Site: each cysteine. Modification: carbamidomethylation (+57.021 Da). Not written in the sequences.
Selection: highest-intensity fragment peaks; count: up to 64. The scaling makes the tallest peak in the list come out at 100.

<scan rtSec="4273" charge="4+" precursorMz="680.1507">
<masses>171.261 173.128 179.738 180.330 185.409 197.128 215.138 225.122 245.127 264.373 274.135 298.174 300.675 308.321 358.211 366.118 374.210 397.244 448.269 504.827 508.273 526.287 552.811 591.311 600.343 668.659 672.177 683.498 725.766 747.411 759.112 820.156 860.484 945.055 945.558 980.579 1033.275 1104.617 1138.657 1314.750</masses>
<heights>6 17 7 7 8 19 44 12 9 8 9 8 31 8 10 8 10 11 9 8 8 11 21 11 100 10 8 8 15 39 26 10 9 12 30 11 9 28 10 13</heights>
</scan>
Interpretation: ELSLTTLAPHLVKPLPFLFPLTNR 90%
PTMs: none
Chemical formula: C130H209N31O32
Precursor mass error: +2.1 ppm
Explained intensity: 59%
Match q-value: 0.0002
Source protein: Glycerol-3-phosphate dehydrogenase (MSMEG_1736, A0QT70)
Species: Mycolicibacterium smegmatis
Precursor neutral mass: 2716.574 Da
Interpreted peaks:
  215.14 a2
  225.12 b2-18
  245.13 int(PF)
  300.68 y5^2
  358.21 int(LPF)
  374.21 y6^2
  526.29 b5-18
  552.81 y9^2
  600.34 y5
  747.41 y6
  759.11 y20^3
  945.06 y16^2
  980.58 y17^2
  1104.62 y9
  1314.75 y11

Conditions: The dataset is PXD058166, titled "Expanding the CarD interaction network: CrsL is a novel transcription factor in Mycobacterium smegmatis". Origin (species): Mycolicibacterium smegmatis. Experimental condition: material: cells; genotype: wild type (untagged); time: stationary phase (24 h); medium: Middlebrook 7H9 with 0.2% glycerol and 0.05% Tween 80; extract: anti-FLAG immunoprecipitation eluate. Digest: trypsin. Instrument used: Orbitrap Fusion Lumos. Fragmentation used: HCD.